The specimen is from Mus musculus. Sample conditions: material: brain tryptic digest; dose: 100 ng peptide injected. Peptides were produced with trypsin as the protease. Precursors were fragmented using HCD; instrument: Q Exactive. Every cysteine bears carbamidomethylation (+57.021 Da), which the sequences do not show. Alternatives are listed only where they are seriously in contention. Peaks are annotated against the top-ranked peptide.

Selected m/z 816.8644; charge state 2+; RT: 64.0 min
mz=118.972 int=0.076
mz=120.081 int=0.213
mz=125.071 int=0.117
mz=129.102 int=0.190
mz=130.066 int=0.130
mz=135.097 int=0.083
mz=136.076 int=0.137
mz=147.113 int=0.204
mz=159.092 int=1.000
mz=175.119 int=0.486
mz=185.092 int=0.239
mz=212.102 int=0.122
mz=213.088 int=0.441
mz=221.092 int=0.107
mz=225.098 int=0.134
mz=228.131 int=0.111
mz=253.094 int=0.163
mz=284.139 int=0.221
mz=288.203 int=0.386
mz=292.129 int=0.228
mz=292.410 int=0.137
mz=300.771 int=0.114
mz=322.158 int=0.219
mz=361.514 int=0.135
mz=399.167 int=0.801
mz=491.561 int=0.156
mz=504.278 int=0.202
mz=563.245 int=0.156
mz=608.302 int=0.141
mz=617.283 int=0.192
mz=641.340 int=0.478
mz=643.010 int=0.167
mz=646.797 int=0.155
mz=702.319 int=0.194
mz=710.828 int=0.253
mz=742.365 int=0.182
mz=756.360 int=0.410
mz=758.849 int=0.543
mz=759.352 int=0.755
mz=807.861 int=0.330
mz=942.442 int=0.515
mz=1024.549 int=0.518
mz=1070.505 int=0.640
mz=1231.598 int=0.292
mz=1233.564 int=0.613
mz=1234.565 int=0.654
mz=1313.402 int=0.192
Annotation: Imm-W (159.092), b3 (399.167), y11^2+ M+1 (759.352), y9 M+1 (1234.565), y8 (1070.505), y9 (1233.564), y11^2+ (758.849), y7 (942.442), y1 (175.119), y5 (641.340), b2 (213.088), y6 (756.360), y2 (288.203), prec-NH3^2+ (807.861), a2 (185.092), int YQ (292.129), int PW (284.139), y4 (504.278), y9^2+ (617.283), int DH (253.094), Imm-Y (136.076), int HS (225.098)
Peptide call: DPWYQWDHSELR as its M+1 isotope
How sure: 90%
Modifications: none; Elemental formula: C75H98N20O22; Monoisotopic mass: 1630.7165 Da; Share of listed intensity explained: 69%; Cleavages seen: 10 of 11; Precursor neutral mass: 1631.714 Da (M+1 peak); Stretches of unproven order: S9-E10